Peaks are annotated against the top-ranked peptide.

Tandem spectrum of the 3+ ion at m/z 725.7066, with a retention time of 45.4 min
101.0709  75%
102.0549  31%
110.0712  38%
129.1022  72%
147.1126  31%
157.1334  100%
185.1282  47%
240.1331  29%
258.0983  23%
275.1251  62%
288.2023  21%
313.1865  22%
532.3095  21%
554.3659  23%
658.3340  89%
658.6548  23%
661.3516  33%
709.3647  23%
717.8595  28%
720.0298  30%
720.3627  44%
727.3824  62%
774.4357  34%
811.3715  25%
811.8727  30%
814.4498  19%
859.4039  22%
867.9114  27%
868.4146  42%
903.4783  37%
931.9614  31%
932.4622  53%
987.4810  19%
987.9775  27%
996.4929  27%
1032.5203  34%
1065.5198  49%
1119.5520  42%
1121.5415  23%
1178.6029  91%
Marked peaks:
  147.1126 y1
  532.3095 y4
  661.3516 y5
  774.4357 y6
  903.4783 y7
  1032.5203 y8
  1119.5520 y9
  811.3715 y13 2+
  867.9114 y14 2+
  931.9614 y15 2+
  185.1282 b2
  313.1865 b3
  554.3659 b5
  814.4498 b7
  129.1022 y1-H2O
  859.4039 y14-NH3 2+
  987.4810 y16-NH3 2+
  157.1334 a2
  720.0298 precursor-NH3 3+
  101.0709 imm(Q)
  102.0549 imm(E)
  720.3627 precursor-NH3 3+ iso1
  811.8727 y13 2+ iso1
  868.4146 y14 2+ iso1
  932.4622 y15 2+ iso1
  987.9775 y16-NH3 2+ iso1
Match: ALQKIMENQSEELEEKQK
Certainty: confident
Modifications: none
Chemical formula: C91H155N25O34S
Theoretical neutral mass: 2174.0889 Da
Precursor error: +4.2 ppm
Backbone bonds with an ion: 12 of 17
Neutral mass: 2174.098 Da
Order not fixed by the main ion series: A1-L2, M6-E7, N8-Q9, E15-Q17

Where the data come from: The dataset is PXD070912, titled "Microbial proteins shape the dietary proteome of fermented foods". Conditions of this sample: material: tempeh; extract: SDS lysate, S-Trap tryptic peptides. Peptides were produced with trypsin as the protease. Acquisition: HCD on Orbitrap Exploris 480.